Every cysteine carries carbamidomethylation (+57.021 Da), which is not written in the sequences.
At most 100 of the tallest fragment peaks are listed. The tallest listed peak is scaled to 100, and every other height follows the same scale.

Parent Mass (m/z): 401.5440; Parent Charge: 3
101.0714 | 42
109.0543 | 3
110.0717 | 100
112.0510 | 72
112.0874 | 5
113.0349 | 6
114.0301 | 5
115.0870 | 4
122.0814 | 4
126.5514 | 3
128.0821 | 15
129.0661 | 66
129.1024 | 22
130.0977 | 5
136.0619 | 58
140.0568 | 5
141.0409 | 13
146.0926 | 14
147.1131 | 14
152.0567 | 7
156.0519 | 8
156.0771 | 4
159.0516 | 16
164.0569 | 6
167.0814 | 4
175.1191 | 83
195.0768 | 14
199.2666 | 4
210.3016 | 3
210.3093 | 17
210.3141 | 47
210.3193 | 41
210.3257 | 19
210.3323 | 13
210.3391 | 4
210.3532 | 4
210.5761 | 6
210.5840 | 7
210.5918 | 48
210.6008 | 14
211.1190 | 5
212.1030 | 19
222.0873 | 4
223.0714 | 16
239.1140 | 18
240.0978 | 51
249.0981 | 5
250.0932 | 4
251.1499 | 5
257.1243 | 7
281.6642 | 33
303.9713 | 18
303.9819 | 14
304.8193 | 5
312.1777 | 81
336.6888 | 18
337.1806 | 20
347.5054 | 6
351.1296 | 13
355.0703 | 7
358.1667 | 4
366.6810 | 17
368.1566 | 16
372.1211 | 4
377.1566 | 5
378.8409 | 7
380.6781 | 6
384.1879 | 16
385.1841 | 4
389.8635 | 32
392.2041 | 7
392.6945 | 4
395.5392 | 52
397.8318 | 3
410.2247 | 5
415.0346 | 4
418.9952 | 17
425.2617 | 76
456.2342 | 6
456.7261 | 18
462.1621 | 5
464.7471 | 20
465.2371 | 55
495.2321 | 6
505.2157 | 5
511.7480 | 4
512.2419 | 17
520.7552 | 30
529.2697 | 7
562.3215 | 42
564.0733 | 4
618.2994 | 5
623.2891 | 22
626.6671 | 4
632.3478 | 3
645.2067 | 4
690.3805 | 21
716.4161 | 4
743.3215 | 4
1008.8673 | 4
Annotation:
175.1191 → y1 +R
312.1777 → y2 +H
425.2617 → y3 +L
562.3215 → y4 +H
281.6642 → y4^2
690.3805 → y5 +Q
257.1243 → b2 +QQ
385.1841 → b3 +Q
337.1806 → y5-17^2
465.2371 → y7-17^2
529.2697 → y8-17^2
239.1140 → b2-18
240.0978 → b2-17
368.1566 → b3-17
495.2321 → b4-18
623.2891 → b5-18
380.6781 → b6-18^2
101.0714 → a1
395.5392 → precursor-18^3
251.1499 → int(HL)
110.0717 → H immonium
112.0874 → R-17 immonium
Peptide candidates:
1. QQQQQHLHR 99%
Modified residues: none
Monoisotopic mass: 1201.6065 Da
Explained intensity: 43%
Source protein: Constitutive coactivator of PPAR-gamma-like protein 2 (Fam120c, Q8C3F2)
Residues: 33-41
Protein's organism: Mus musculus
Measured neutral mass: 1201.610 Da
Order not shown by the fragments: none

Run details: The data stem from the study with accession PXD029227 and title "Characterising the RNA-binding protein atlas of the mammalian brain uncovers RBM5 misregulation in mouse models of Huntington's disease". The sample was obtained from Mus musculus. Recorded for this sample: material: brain hemisphere dissociated cells; genotype: wild type (R6/2 littermate); treatment: not cross-linked; extract: oligo(dT) pull-down of RNA-bound peptides; method: Q Exactive HF, C18 nanoLC, DDA. The protease used was trypsin. For these spectra the fragmentation method was HCD.